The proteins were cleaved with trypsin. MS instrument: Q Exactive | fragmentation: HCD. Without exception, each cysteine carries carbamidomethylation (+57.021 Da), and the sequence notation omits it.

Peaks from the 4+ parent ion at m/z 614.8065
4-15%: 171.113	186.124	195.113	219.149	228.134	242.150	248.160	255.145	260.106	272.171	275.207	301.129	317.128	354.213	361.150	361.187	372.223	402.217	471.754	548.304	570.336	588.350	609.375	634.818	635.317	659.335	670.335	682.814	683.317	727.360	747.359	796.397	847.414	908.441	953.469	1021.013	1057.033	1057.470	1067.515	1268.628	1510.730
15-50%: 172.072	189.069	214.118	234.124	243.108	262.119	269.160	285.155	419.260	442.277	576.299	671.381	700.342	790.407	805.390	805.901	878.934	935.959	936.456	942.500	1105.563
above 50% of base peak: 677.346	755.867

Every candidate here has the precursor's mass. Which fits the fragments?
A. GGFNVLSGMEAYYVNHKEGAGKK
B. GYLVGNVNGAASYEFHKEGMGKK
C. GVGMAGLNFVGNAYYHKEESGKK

Pick C, GVGMAGLNFVGNAYYHKEESGKK. Tally of matched b and y ions: 2 for A, 2 for B and 19 for C.

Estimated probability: 99%
Annotated peaks:
| m/z | ion |
|---|---|
| 755.867 | y13^2 |
| 677.346 | y6 |
| 214.118 | b3 |
| 243.108 | internal-GNA |
| 189.069 | internal-GM |
| 878.934 | y15^2 |
| 1105.563 | y9 |
| 942.500 | y8 |
| 936.456 | y16^2 isotope |
| 234.124 | internal-NF-CO |
| 700.342 | b8 |
| 419.260 | y4 |
| 172.072 | internal-GN |
| 262.119 | internal-NF |
| 285.155 | internal-GLN |
| 935.959 | y16^2 |
| 228.134 | internal-LN |
| 683.317 | b8-NH3 |
| 1510.730 | y13 |
| 796.397 | y14-H2O^2 |
| 317.128 | internal-GMAG |
| 1021.013 | y18^2 |
| 670.335 | y11^2 |
| 727.360 | y12^2 |
| 186.124 | a3 |
| 171.113 | internal-GL |
| 635.317 | y10^2 isotope |
| 301.129 | internal-YH |
| 634.818 | y10^2 |
| 847.414 | b9 |
| 260.106 | internal-GMA |
| 1268.628 | y10 |
| 471.754 | y8^2 |
| 361.187 | internal-NFV |
| 659.335 | y6-H2O |
| 275.207 | y2 |
| 548.304 | y5 |
| 747.359 | y13-NH3^2 |
| 242.150 | internal-AGL |
Further peaks fit a co-eluting peptide: KVNFVSDYNVTGEAATK, 3+, precursor 614.98. Ions: y2 248.160, y6 576.299, b5 588.350, b7 790.407, b8 953.469, b9 1067.515